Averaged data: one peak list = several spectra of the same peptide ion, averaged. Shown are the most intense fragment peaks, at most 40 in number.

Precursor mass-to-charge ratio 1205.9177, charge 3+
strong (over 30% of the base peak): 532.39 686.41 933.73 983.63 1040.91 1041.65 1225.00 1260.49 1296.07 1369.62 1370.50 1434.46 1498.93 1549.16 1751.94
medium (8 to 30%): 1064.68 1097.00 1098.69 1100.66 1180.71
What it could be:
1. SATNM[Oxidation]TEQFAALAALSQNPGQVRDDALLDFYNK, probable, 90%
PTMs: oxidation on M5 | Molecular formula: C156H243N43O54S | Intensity explained: 61%
Peak identities: y5 = 686.41; y8 = 983.63; y9 = 1098.69; y18(2+) = 1040.91; y19(2+) = 1097.00; y22(2+) = 1225.00; y23(2+) = 1260.49; y24(2+) = 1296.07; b17 = 1751.94; b18(2+) = 933.73; y11 or y25(2+) = 1369.62

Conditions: The material is from Zea mays. Method used for fragmentation: HCD. The fragment scans are low resolution (about ±0.5 m/z).